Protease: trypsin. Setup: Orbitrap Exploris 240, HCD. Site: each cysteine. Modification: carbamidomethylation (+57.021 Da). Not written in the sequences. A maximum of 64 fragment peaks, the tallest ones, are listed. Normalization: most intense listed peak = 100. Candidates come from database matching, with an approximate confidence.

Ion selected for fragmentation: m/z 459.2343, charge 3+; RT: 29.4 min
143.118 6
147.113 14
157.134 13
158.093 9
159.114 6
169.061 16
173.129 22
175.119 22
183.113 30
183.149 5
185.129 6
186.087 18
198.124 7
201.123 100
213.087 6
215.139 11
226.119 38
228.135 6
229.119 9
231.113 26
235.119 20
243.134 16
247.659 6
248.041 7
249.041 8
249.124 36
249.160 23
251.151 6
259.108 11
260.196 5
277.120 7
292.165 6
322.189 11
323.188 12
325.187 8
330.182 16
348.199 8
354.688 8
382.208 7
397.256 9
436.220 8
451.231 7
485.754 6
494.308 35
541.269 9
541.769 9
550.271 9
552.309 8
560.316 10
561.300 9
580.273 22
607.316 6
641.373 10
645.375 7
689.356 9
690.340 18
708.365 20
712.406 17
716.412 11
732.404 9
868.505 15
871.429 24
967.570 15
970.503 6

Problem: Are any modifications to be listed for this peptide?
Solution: No, nothing to report.

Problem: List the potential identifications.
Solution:
  YLEVYKEEFR [99%]

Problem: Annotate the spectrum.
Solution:
158.093	y1-NH3
175.119	y1
226.119	y3++
249.160	a2
322.189	y2
354.688	y5++
436.220	y6++
451.231	y3
485.754	y7++
541.269	y8-H2O++
541.769	y8-H2O++ iso1
550.271	y8++
580.273	y4
708.365	y5
871.429	y6
970.503	y7

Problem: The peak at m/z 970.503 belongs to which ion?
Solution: The annotation at m/z 970.503 is y7, which stands for the last 7 residues (VYKEEFR), charge 1+.